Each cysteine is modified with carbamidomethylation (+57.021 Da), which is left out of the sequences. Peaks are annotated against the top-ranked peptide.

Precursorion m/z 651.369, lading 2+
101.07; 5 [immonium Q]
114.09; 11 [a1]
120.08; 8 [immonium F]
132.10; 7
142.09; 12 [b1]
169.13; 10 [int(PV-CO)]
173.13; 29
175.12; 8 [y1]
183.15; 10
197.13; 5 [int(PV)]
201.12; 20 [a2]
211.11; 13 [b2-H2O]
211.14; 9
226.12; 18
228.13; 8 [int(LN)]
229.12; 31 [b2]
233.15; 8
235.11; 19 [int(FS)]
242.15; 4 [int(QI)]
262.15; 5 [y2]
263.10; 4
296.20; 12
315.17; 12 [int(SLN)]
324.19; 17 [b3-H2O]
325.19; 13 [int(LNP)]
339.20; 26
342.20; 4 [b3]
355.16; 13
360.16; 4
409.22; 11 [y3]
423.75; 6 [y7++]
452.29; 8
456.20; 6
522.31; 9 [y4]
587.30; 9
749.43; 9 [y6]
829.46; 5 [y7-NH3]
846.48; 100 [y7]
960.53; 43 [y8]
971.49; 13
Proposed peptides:
1) (+42.01)-VSLNPVQIFSR (90%)
Modifications: acetylation on the N-terminus | Intensity explained: 69% | Backbone bonds with an ion: 9 of 10 | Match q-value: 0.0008 | Source protein: CCT-beta (DPMN_052626, A0A9D4CLM0) | Position in protein: 2-12 | Organism: Dreissena polymorpha | Neutral mass: 1300.723 Da | Residues the ladder does not order: V6-Q7

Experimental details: Biological source: Dreissena polymorpha. Digestion of the proteins employed trypsin. Data were collected on Q Exactive HF.